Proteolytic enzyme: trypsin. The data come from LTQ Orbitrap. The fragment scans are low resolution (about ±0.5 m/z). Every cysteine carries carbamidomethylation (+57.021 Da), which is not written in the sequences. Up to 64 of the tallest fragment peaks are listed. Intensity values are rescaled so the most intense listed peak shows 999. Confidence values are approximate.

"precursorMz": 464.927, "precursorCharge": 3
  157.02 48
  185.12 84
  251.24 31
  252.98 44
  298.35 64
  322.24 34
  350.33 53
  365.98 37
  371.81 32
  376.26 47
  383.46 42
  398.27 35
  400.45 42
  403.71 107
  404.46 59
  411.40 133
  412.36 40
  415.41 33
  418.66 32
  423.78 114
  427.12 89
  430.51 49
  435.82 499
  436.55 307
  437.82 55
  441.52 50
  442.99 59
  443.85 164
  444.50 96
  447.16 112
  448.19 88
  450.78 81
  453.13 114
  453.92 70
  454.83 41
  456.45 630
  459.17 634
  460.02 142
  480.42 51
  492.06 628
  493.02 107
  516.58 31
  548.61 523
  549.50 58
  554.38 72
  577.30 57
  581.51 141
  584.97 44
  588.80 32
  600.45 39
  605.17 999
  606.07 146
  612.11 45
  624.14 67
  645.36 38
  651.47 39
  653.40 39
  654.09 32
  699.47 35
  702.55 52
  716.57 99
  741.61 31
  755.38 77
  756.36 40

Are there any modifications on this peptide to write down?
Yes, oxidation on M7.

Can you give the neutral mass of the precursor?
Evaluating 3 × (m/z − 1.00728) gives 1391.759 Da.

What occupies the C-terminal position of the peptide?
K (lysine).

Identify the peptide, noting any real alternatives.
* SPLLLQM[+15.9949]NPVHK | 0.99

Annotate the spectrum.
605.17 (y10²⁺) | 459.17 (p-H2O³⁺) | 492.06 (y8²⁺) | 548.61 (y9²⁺) | 411.40 (b4) | 403.71 (y10³⁺) | 185.12 (b2) | 480.42 (y4) | 412.36 (b4 iso1) | 653.40 (y11²⁺)

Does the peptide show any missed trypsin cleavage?
Missed sites: 0.

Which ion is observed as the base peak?
The peak at m/z 605.17 is y10²⁺: the last 10 residues (LLLQMNPVHK), charge 2+.